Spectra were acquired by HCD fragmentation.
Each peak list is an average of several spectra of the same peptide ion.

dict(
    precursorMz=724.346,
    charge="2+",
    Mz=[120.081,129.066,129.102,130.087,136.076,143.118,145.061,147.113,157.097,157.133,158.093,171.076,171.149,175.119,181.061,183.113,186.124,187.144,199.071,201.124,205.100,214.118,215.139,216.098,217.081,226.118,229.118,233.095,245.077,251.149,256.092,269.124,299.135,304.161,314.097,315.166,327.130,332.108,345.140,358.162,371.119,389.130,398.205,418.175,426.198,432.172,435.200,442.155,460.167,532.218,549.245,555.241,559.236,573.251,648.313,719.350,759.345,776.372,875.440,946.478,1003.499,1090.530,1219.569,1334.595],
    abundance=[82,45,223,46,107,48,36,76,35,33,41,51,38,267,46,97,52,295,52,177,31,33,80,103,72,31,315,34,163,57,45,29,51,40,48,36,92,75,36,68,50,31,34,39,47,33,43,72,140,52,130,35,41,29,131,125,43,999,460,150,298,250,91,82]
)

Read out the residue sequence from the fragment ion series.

The precursor at m/z 724.346 with charge 2+ has a neutral mass of 1446.677 Da.

y-ion ladder, read starting at the C-terminus, from H2O plus a proton (19.018):
y1 175.119: +156.101 = R
y2 304.161: +129.042 = E
y3 435.200: +131.039 = M
y4 549.245: +114.045 = N
y5 648.313: +99.068 = V
y6 719.350: +71.037 = A
y7 776.372: +57.022 = G
y8 875.440: +99.068 = V
y9 946.478: +71.038 = A
y10 1003.499: +57.021 = G
y11 1090.530: +87.031 = S
y12 1219.569: +129.039 = E
y13 1334.595: +115.026 = D
Step from the last y ion to MH+: 113.09 = L/I

The b series goes from the N-terminus, and its starting value is a proton (1.007):
b2 229.118: +228.111 = possibly D + L/I, or E + V, or M + P
b3 358.162: +129.044 = E
b ion 573.251: +215.089 = possibly N + T, or Q + S

The matched peptide reads IDESGAVGAVNMER and has a calculated mass of 1446.677 Da. The steps do not tell L from I, so the letters chosen there are not shown by the ladders.

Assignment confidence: 99%
Fragment annotation:
- 129.066: internal GA
- 129.102: internal VG-CO
- 145.061: internal SG
- 157.097: internal VG
- 158.093: y1-NH3
- 175.119: y1
- 186.124: internal VN-CO
- 199.071: internal ES-H2O
- 201.124: a2
- 214.118: internal VN
- 216.098: internal SGA
- 217.081: internal ES
- 229.118: b2
- 245.077: internal DE
- 304.161: y2
- 314.097: internal DES-H2O
- 315.166: internal SGAV
- 332.108: internal DES
- 345.140: internal ESGA
- 358.162: b3
- 389.130: internal DESG
- 418.175: y3-NH3
- 435.200: y3
- 532.218: y4-NH3
- 549.245: y4
- 555.241: b6-H2O
- 573.251: b6
- 648.313: y5
- 719.350: y6
- 759.345: y7-NH3
- 776.372: y7
- 875.440: y8
- 946.478: y9
- 1003.499: y10
- 1090.530: y11
- 1219.569: y12
- 1334.595: y13